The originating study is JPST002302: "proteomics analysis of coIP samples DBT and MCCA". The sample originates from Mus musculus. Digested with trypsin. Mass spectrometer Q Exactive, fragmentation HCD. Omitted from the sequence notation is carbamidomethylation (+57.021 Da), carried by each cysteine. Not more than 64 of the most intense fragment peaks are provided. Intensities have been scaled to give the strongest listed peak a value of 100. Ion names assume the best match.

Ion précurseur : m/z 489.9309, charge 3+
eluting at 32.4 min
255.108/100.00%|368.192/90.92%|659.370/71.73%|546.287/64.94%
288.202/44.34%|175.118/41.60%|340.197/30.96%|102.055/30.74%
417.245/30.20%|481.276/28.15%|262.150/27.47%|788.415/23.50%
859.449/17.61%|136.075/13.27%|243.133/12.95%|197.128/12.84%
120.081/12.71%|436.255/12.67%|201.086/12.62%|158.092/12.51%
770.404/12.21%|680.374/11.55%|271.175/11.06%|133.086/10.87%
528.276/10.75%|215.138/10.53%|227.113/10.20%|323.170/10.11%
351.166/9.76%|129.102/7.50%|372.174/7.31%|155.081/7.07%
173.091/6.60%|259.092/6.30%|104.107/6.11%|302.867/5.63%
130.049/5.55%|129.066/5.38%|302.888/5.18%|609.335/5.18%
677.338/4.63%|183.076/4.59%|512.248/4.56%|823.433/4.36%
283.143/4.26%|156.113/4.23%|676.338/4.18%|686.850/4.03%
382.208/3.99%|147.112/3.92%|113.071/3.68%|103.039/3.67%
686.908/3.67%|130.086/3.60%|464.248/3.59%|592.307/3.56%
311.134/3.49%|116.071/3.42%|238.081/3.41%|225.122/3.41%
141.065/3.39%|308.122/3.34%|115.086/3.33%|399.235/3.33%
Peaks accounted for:
175.118 y1
288.202 y2
417.245 y3
546.287 y4
659.370 y5
788.415 y6
859.449 y7
141.065 b1
255.108 b2
368.192 b3
481.276 b4
609.335 b5
680.374 b6
158.092 y1-NH3
271.175 y2-NH3
399.235 y3-H2O
528.276 y4-H2O
770.404 y6-H2O
238.081 b2-NH3
351.166 b3-NH3
464.248 b4-NH3
592.307 b5-NH3
113.071 a1
227.113 a2
340.197 a3
173.091 int AE-CO
183.076 int AE-H2O
201.086 int AE
215.138 int EL-CO
225.122 int EL-H2O
243.133 int EL
259.092 int EE
372.174 int ELE
102.055 E immonium
Possible peptides:
1. (+26)-NNLLQAELEELR | good
Modified residues: an acetaldehyde adduct on the N-terminus
Share of listed intensity explained: 78%
Backbone bonds with an ion: 11 of 11
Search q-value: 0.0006